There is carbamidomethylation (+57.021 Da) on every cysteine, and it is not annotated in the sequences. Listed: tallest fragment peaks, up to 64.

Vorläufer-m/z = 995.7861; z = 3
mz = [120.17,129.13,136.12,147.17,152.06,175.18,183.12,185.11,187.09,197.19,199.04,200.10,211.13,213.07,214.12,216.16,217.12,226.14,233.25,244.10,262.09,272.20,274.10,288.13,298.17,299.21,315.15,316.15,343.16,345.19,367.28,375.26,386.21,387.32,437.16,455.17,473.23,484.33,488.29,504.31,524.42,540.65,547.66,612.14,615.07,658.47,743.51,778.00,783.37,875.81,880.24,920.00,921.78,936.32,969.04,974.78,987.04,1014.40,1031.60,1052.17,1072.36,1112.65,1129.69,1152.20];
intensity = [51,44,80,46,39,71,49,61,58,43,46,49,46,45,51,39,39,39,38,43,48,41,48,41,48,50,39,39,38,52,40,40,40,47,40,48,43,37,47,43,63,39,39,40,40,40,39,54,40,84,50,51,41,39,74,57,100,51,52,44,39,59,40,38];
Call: TDGSPTYNFCVVVDDWDM[Oxidation]EITHVIR
Reliability: 0.90
Alternative assignments: -
Mods: oxidation on M18; Error: +1.5 ppm; Backbone bonds with an ion: 8 of 24; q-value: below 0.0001; Precursor neutral mass: 2984.336 Da; Residues the ladder does not order: T1-D2, S4-W16, M18-T21
Fragment ions: 120.17 is imm(F) | 136.12 is imm(Y) | 175.18 is y1 | 217.12 is b2 | 274.10 is b3 | 288.13 is y2 | 387.32 is y3 | 524.42 is y4 | 1014.40 is y8 | 1129.69 is y9

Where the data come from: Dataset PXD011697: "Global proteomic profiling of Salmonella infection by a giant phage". Organism(s): Salmonella phage SPN3US. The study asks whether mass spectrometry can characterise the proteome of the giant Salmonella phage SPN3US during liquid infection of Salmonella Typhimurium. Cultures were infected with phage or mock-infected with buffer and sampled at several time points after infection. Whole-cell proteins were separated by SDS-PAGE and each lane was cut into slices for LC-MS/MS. Sample conditions: material: cells; medium: M9CA medium with glucose. The proteins had been digested by trypsin. Run on Orbitrap Fusion Lumos. Fragment masses are of low resolution, good to about 0.5 m/z.